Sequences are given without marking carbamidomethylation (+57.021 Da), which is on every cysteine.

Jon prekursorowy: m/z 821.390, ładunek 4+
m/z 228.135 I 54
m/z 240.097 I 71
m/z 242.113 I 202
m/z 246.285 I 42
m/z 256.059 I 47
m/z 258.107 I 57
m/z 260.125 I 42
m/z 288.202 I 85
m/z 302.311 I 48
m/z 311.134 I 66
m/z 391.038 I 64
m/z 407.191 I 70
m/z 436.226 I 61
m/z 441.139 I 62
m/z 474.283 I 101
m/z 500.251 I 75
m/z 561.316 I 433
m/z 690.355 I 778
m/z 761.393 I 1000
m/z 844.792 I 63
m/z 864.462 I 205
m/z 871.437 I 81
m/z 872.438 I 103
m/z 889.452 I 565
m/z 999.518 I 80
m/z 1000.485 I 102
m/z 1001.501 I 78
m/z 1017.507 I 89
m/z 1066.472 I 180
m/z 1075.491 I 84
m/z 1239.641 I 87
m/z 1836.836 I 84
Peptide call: GTTFYQEYETFYGEHSLLVQQAESWIR (0.90)
Chemical formula: C151H212N36O47
Calculated mass: 3281.5306 Da
Matched intensity: 75%
Cleavages seen: 9 of 26
Protein: Mucin-4 (MUC4, Q99102)
Species: Homo sapiens
Order not shown by the fragments: G1-T3, Y5-V19, I26-R27
Annotated peaks: VQ internal (228.135), QE-H2O internal (240.097), b3-H2O (242.113), QE internal (258.107), b3 (260.125), y2 (288.202), b4 (407.191), y7-H2O(2+) (436.226), y3 (474.283), y8-H2O(2+) (500.251), y4 (561.316), y5 (690.355), y6 (761.393), y7-H2O (871.437), y7 (889.452), y8-NH3 (1000.485), y8 (1017.507)

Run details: The specimen is from Homo sapiens. The sample: strain: OVCAR433; material: exosomes from cell culture; health: epithelial ovarian cancer; method: Q Exactive LC-MS/MS. The digest was prepared with trypsin. Precursors were fragmented using HCD.